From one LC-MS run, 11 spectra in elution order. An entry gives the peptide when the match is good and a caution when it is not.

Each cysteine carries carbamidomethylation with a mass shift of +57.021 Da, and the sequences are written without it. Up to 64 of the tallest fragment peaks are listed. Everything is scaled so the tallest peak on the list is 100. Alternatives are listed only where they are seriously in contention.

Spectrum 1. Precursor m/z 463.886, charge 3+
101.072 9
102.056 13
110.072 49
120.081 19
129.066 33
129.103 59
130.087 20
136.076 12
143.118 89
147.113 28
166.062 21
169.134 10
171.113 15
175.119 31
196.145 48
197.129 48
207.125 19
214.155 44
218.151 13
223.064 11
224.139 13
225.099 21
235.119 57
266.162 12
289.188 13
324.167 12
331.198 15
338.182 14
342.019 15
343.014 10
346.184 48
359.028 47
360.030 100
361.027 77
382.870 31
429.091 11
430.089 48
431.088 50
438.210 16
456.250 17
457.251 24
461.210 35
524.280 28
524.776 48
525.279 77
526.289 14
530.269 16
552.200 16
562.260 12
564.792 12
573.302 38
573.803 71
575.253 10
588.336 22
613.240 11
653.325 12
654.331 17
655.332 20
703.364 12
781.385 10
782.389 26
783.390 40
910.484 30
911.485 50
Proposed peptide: SHVNM[Oxidation]TDGEIAAK picked at isotope +1
Assignment confidence: 90%
PTMs: oxidation on M5
Peak assignments:
102.056  immonium E
110.072  immonium H
129.103  y1-H2O
130.087  y1-NH3
147.113  y1
218.151  y2
225.099  b2
266.162  y5^2
289.188  y3
324.167  b3
438.210  b4
588.336  y6
703.364  y7

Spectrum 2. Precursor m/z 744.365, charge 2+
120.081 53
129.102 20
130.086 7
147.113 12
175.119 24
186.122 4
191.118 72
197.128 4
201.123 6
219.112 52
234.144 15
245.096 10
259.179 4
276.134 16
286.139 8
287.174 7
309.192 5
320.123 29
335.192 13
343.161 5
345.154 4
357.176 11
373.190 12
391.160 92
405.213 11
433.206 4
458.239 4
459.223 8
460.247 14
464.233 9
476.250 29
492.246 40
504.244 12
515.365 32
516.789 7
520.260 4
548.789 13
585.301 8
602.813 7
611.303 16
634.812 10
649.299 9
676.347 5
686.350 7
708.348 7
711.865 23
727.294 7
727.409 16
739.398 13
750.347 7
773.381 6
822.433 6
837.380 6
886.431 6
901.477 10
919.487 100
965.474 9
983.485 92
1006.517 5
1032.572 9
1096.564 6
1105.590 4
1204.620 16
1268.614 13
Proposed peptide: AFGDIPM[Oxidation]KFETSK picked at isotope +1
Assignment confidence: 99%
PTMs: oxidation on M7
Peak assignments:
120.081  immonium F
129.102  y1-H2O
130.086  y1-NH3
147.113  y1
191.118  a2
219.112  b2
234.144  y2
245.096  internal PM[Oxidation]
276.134  b3
286.139  internal GDI
320.123  internal FGD
335.192  y3
373.190  internal PM[Oxidation]K
391.160  b4
405.213  internal KFE
433.206  internal FGDI
460.247  y8-CH4SO^2
464.233  y4
476.250  a5
492.246  y8^2
504.244  b5
516.789  y9-CH4SO^2
520.260  internal PM[Oxidation]KF
548.789  y9^2
602.813  y11-CH4SO^2
611.303  y5
634.812  y11^2
649.299  internal PM[Oxidation]KFE
676.347  y12-CH4SO^2
708.348  y12^2
711.865  precursor-CH4SO^2
739.398  y6
750.347  internal PM[Oxidation]KFET
822.433  y7-CH4SO
886.431  y7
919.487  y8-CH4SO
965.474  y8-H2O
983.485  y8
1032.572  y9-CH4SO
1096.564  y9
1204.620  y11-CH4SO
1268.614  y11

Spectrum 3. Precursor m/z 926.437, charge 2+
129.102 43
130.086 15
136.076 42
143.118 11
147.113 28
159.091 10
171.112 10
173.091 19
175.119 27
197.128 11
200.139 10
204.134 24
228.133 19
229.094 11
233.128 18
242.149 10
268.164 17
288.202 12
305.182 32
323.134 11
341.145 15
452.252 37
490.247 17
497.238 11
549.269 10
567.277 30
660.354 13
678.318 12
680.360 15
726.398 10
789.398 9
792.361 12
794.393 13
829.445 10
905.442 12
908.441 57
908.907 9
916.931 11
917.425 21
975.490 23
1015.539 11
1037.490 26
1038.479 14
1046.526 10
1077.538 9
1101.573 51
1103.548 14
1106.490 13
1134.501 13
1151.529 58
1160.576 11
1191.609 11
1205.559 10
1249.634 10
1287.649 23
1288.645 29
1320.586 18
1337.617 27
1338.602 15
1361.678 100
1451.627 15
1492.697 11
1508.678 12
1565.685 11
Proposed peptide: EAASMPYPVINEGGYPR picked at isotope +1
Assignment confidence: 99%
PTMs: none
Peak assignments:
136.076  immonium Y
173.091  a2
175.119  y1
341.145  b4-H2O
549.269  y5
678.318  y6
792.361  y7
905.442  y8
916.931  precursor-H2O^2
917.425  precursor-NH3^2
1101.573  y10
1361.678  y12
1492.697  y13

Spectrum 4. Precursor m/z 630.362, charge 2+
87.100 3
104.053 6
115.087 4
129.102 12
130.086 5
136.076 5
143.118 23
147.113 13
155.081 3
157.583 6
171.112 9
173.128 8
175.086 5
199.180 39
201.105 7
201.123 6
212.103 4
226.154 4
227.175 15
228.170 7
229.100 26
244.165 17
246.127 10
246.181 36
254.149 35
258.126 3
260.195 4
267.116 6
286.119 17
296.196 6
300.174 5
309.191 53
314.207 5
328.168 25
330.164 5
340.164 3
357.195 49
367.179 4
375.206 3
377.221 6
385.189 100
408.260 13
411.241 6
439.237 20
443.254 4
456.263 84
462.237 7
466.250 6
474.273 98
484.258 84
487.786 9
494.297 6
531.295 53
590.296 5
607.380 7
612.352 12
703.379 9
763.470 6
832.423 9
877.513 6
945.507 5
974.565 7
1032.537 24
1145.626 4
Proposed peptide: ILSLELQSMPK picked at isotope +1
Assignment confidence: 99%
PTMs: none
Peak assignments:
104.053  immonium M
129.102  y1-H2O
130.086  y1-NH3
147.113  y1
199.180  a2
226.154  y2-H2O
227.175  b2
244.165  y2
296.196  b3-H2O
314.207  b3
357.195  y3-H2O
375.206  y3
462.237  y4
590.296  y5
703.379  y6
832.423  y7
945.507  y8
1032.537  y9
1145.626  y10

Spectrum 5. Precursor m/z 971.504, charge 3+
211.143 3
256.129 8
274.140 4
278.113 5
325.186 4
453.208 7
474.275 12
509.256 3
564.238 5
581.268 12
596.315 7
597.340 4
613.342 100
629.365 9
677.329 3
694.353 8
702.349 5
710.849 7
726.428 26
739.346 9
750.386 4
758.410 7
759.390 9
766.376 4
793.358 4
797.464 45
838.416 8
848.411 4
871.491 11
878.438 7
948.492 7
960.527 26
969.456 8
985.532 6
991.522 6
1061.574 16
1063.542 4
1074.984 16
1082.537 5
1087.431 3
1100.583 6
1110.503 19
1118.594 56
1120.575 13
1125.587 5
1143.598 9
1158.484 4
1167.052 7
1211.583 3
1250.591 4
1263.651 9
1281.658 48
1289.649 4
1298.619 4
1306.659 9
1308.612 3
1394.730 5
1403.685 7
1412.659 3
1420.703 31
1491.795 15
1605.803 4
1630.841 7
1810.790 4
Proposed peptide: KNVTSVEINGTYNPIYGTYAIPAGNVR picked at isotope +1
Assignment confidence: 99%
PTMs: none
Peak assignments:
211.143  internal PI
278.113  internal YN
325.186  b3-NH3
596.315  y6-NH3
613.342  y6
629.365  b6
702.349  b13-NH3^2
710.849  b13^2
726.428  y7
750.386  b14-H2O^2
758.410  b7
759.390  b14^2
797.464  y8
871.491  b8
960.527  y9
985.532  b9
1061.574  y10
1100.583  y11-H2O
1118.594  y11
1125.587  b11-H2O
1143.598  b11
1263.651  y12-H2O
1281.658  y12
1289.649  b12-NH3
1306.659  b12
1394.730  y13
1403.685  b13-NH3
1420.703  b13
1491.795  y14
1630.841  b15

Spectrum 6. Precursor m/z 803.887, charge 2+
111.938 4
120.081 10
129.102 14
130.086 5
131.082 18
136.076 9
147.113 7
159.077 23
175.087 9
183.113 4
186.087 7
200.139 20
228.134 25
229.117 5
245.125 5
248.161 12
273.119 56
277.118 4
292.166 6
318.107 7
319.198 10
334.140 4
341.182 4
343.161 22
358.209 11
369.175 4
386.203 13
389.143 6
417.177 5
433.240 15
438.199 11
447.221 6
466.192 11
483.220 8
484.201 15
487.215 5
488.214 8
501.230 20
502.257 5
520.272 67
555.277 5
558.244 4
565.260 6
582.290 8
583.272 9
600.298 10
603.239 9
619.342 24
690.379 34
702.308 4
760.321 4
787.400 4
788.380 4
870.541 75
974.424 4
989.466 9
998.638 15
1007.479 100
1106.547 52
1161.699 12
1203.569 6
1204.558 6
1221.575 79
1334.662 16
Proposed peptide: SANLDVW[Oxidation]DAVSNATK
Assignment confidence: 75%
Peak assignments:
129.102  y1-H2O
130.086  y1-NH3
131.082  a2
147.113  y1
159.077  b2
186.087  internal AN
200.139  internal NL-CO
228.134  internal NL
229.117  internal LD
245.125  a3
248.161  y2
273.119  b3
318.107  internal W[Oxidation]D
319.198  y3
343.161  internal NLD
358.209  a4
369.175  b4-NH3
386.203  b4
389.143  internal W[Oxidation]DA
417.177  internal DVW[Oxidation]
433.240  y4
483.220  b5-H2O
484.201  b5-NH3
488.214  internal VW[Oxidation]DA
501.230  b5
502.257  y5-H2O
520.272  y5
582.290  b6-H2O
583.272  b6-NH3
600.298  b6
619.342  y6
690.379  y7
787.400  y8-H2O
788.380  y8-NH3
989.466  y9-H2O
1007.479  y9
1106.547  y10
1203.569  y11-H2O
1204.558  y11-NH3
1221.575  y11
1334.662  y12

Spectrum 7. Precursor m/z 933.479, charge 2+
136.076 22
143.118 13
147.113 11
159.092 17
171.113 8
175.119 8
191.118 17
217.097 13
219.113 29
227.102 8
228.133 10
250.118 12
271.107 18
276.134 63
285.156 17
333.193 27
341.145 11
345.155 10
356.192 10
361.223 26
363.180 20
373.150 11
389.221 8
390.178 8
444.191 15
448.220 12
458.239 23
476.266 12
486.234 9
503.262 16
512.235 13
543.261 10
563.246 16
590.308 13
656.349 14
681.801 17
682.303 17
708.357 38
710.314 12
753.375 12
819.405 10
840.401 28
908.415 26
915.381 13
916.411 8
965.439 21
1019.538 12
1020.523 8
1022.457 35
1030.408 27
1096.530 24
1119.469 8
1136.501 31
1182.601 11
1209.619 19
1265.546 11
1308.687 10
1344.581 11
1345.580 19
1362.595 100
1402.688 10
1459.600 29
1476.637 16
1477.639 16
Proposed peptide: LPSMQVLYPQPVYSDK picked at isotope +1
Assignment confidence: 90%
PTMs: none
Peak assignments:
136.076  immonium Y
147.113  y1
458.239  y8-H2O^2
512.235  y4
656.349  b6
708.357  y6
819.405  y14-NH3^2
1096.530  y9
1209.619  y10
1308.687  y11

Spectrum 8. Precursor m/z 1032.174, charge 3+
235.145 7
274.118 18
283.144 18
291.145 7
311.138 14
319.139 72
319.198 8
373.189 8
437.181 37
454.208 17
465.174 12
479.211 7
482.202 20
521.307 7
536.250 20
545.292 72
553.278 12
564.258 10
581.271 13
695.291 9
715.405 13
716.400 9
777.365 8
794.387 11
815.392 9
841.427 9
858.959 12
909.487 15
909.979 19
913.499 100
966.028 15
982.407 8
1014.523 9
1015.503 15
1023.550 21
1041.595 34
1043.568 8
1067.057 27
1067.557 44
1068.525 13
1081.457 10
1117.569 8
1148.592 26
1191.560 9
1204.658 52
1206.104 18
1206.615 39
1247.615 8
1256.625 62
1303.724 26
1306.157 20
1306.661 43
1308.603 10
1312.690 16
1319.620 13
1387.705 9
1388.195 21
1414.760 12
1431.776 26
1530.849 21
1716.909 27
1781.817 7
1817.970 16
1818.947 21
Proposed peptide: GNFYVTDYSDLTGEVQVYKPTGLPETAK picked at isotope +2
Assignment confidence: 99%
PTMs: none
Peak assignments:
283.144  internal FY-CO
291.145  a3
311.138  internal FY
319.139  b3
319.198  y3
454.208  a4
465.174  b4-NH3
479.211  internal YVTD
482.202  b4
521.307  y10^2
545.292  y5
553.278  a5
581.271  b5
715.405  y7
716.400  y13^2
858.959  y16^2
909.487  y17^2
913.499  y9
966.028  y18^2
1014.523  y19-H2O^2
1023.550  y19^2
1041.595  y10
1067.057  y20^2
1067.557  y20^2 isotope
1148.592  y21^2
1204.658  y11
1206.104  y22^2
1206.615  y22^2 isotope
1247.615  y23-H2O^2
1256.625  y23^2
1303.724  y12
1306.157  y24^2
1306.661  y24^2 isotope
1387.705  y25^2
1414.760  y13-NH3
1431.776  y13
1530.849  y14
1716.909  y16
1817.970  y17

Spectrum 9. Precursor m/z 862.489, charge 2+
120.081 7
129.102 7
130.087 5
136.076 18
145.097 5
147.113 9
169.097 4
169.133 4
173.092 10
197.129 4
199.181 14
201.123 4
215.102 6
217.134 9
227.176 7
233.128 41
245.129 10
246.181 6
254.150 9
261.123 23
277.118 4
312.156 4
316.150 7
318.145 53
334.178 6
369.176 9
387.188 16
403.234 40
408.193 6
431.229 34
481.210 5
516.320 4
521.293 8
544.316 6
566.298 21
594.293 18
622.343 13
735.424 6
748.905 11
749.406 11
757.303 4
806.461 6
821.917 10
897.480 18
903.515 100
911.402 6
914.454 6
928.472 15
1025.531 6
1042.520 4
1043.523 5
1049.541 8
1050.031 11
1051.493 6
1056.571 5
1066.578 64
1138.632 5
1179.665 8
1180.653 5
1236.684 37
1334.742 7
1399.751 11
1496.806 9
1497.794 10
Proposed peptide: LLPYGIYPAITSSSIK picked at isotope +1
Assignment confidence: 99%
PTMs: none
Peak assignments:
129.102  y1-H2O
130.087  y1-NH3
136.076  immonium Y
147.113  y1
199.181  a2
227.176  b2
318.145  internal PYG
334.178  internal YGI
431.229  internal LPYG
516.320  a5
521.293  y5
544.316  b5
594.293  internal PYGIY
622.343  y6
735.424  y7
748.905  y14^2
749.406  y14^2 isotope
806.461  y8
903.515  y9
1066.578  y10
1179.665  y11
1236.684  y12
1399.751  y13
1496.806  y14

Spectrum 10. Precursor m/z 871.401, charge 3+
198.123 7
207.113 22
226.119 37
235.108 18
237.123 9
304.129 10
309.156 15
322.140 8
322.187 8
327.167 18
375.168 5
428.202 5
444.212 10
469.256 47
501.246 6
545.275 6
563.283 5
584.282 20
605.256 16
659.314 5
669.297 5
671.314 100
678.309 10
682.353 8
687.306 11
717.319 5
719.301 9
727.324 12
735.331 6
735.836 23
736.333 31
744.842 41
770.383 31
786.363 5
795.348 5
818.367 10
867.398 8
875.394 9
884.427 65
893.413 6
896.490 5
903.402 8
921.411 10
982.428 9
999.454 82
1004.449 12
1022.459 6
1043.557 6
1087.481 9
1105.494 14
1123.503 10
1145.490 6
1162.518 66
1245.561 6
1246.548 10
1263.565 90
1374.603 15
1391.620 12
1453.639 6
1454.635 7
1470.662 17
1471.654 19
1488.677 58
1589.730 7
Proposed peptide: YASAGLDGWTTPQTYDNVSDFFR picked at isotope +1
Assignment confidence: 99%
PTMs: none
Peak assignments:
198.123  internal PQ-CO
207.113  a2
226.119  internal PQ
235.108  b2
304.129  b3-H2O
309.156  internal TPQ-H2O
322.140  b3
322.187  y2
327.167  internal TPQ
375.168  b4-H2O
469.256  y3
545.275  b6-H2O
563.283  b6
584.282  y4
605.256  internal PQTYD
671.314  y5
678.309  b7
687.306  y11-H2O^2
717.319  b8-H2O
719.301  internal PQTYDN
735.331  b8
735.836  y12-H2O^2
736.333  y12-NH3^2
744.842  y12^2
770.383  y6
786.363  y13-H2O^2
867.398  y7-NH3
884.427  y7
893.413  a9
903.402  b9-H2O
921.411  b9
982.428  y8-NH3
999.454  y8
1004.449  b10-H2O
1022.459  b10
1105.494  b11-H2O
1123.503  b11
1145.490  y9-NH3
1162.518  y9
1245.561  y10-H2O
1246.548  y10-NH3
1263.565  y10
1374.603  y11-NH3
1391.620  y11
1470.662  y12-H2O
1471.654  y12-NH3
1488.677  y12
1589.730  y13

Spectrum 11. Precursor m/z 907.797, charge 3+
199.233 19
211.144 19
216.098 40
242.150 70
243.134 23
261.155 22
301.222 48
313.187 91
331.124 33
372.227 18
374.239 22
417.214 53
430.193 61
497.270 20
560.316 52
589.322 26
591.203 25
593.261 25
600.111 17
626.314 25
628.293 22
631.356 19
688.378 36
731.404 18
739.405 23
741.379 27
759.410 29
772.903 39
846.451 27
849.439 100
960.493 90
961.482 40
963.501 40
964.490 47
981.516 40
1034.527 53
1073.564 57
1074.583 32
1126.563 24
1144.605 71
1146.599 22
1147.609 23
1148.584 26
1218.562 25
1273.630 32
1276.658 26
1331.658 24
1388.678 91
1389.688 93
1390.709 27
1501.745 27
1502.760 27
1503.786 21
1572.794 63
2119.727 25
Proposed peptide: NTDVYPNTALEILEIANPYTNLNK picked at isotope +1
Assignment confidence: 99%
PTMs: none
Peak assignments:
216.098  b2
261.155  y2
331.124  b3
374.239  y3
430.193  b4
497.270  internal PNTAL
589.322  y5
593.261  b5
626.314  internal PNTALE
849.439  y7
963.501  y8
1034.527  y9
1147.609  y10
1218.562  b11
1276.658  y11
1331.658  b12

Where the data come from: Sample organism: Segatella baroniae B14. Prevotella bryantii B14 was grown anaerobically with or without monensin (ethanol vehicle control) and sampled over 72 h for label-free proteomics. The design compares monensin-treated and control cultures across time points, with triplicate cultures. The sample: strain: B14; material: cells; medium: M2-B. The peptides come from proteins digested with trypsin. The mass spectrometer used was Q Exactive HF, with HCD as the fragmentation method.